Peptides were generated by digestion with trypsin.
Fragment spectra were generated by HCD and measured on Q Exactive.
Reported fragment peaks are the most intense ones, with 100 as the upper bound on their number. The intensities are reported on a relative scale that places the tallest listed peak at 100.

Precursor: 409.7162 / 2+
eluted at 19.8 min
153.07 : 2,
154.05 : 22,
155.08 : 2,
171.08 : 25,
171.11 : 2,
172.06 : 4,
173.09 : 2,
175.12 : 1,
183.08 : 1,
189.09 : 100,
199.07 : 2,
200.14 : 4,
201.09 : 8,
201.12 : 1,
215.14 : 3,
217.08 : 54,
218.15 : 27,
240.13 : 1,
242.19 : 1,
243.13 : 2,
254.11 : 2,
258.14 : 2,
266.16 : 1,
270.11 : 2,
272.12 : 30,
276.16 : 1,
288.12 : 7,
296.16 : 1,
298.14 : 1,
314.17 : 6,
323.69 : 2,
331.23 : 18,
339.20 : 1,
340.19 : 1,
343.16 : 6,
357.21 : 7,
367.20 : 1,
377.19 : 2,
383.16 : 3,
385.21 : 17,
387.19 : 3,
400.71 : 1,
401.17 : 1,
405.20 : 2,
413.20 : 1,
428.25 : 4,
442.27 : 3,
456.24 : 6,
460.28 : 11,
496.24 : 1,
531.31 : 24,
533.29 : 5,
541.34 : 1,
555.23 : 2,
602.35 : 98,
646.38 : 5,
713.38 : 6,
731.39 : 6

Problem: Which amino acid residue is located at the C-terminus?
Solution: The residue is lysine (K).

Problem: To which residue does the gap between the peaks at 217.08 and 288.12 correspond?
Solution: Here the gap is 71.04, a match for alanine (A) with its residue mass of 71.04.

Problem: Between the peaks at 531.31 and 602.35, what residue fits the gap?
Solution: The residue matching the gap of 71.04 is alanine (A), residue mass 71.04.

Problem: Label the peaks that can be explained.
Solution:
218.15 → y2+
331.23 → y3+
460.28 → y4+
531.31 → y5+
266.16 → y5++
602.35 → y6+
731.39 → y7+
217.08 → b2+
288.12 → b3+
200.14 → y2-H2O+
201.12 → y2-NH3+
442.27 → y4-H2O+
713.38 → y7-H2O+
199.07 → b2-H2O+
270.11 → b3-H2O+
189.09 → a2+
400.71 → parent-H2O++
173.09 → internal EA-CO
183.08 → internal EA-H2O
201.09 → internal EA
215.14 → internal EI-CO
243.13 → internal EI
254.11 → internal EAA-H2O
272.12 → internal EAA
296.16 → internal AEI-H2O
314.17 → internal AEI
385.21 → internal AAEI
401.17 → internal EAAE

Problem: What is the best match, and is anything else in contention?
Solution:
- SEAAEIAK | confident, 99%

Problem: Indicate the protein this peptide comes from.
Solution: Pyruvate carboxylase c-terminal domain (pycA, O67484), residues 289 to 296.

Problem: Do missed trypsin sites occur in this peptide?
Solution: None were missed.

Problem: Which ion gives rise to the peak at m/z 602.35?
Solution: The ion observed at m/z 602.35 is y6+. It represents the last 6 residues (AAEIAK), charge 1+.

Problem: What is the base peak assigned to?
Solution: mz=189.09; ion=a2+; description=the first 2 residues (SE), charge 1+, minus CO